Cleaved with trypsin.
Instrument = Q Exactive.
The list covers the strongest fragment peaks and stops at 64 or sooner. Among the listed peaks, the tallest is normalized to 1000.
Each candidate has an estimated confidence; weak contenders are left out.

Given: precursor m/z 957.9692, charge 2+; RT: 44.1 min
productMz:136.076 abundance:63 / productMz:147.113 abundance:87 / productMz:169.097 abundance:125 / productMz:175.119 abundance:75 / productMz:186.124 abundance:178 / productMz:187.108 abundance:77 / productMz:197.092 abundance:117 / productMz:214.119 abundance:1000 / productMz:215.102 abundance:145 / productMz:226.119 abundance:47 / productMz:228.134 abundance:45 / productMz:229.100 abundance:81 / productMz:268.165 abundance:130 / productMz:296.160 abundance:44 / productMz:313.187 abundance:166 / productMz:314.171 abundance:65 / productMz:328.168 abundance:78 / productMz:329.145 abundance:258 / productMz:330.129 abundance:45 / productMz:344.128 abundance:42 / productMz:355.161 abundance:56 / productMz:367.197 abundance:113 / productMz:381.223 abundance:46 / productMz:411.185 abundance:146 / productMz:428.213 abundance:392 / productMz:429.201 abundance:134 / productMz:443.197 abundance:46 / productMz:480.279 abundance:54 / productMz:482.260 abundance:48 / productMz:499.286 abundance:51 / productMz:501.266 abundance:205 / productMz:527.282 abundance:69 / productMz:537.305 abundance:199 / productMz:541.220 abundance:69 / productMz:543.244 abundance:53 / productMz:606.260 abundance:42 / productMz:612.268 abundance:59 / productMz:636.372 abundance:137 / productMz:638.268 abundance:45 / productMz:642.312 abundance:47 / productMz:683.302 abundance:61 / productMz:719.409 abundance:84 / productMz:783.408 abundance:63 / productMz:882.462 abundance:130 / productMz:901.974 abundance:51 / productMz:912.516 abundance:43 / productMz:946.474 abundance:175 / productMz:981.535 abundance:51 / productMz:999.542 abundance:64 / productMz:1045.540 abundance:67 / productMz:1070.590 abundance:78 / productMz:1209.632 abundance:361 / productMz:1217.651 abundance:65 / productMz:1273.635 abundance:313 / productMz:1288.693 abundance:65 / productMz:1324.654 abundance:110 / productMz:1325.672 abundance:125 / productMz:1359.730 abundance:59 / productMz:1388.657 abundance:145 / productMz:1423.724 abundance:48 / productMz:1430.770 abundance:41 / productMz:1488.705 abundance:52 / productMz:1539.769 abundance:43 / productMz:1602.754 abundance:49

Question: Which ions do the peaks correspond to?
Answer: 136.08 -> immonium Y | 147.11 -> y1 | 186.12 -> a2 | 187.11 -> internal VD-CO | 197.09 -> b2-NH3 | 214.12 -> b2 | 215.10 -> internal VD | 228.13 -> internal GIG | 229.10 -> internal PM | 296.16 -> b3-NH3 | 313.19 -> b3 | 314.17 -> internal VDV | 328.17 -> internal PMV | 329.15 -> internal NVD | 330.13 -> internal DVD | 344.13 -> internal DPM | 367.20 -> y3 | 411.19 -> b4-NH3 | 428.21 -> b4 | 429.20 -> internal VDVD | 443.20 -> internal VDPM | 480.28 -> y4 | 499.29 -> a5 | 527.28 -> b5 | 537.31 -> y5 | 636.37 -> y6 | 638.27 -> internal PMVYM[Oxidation] | 642.31 -> b6 | 719.41 -> y7-CH4SO | 783.41 -> y7 | 946.47 -> y8 | 981.54 -> y9-CH4SO | 1045.54 -> y9 | 1209.63 -> y11-CH4SO | 1273.64 -> y11 | 1324.65 -> y12-CH4SO | 1388.66 -> y12 | 1423.72 -> y13-CH4SO | 1602.75 -> y14

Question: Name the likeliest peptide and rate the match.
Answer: VNVDVDPMVYM[Oxidation]VGIGYK (confidence 99%)

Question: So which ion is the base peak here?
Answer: m/z 214.119: b2, the first 2 residues (VN), charge 1+.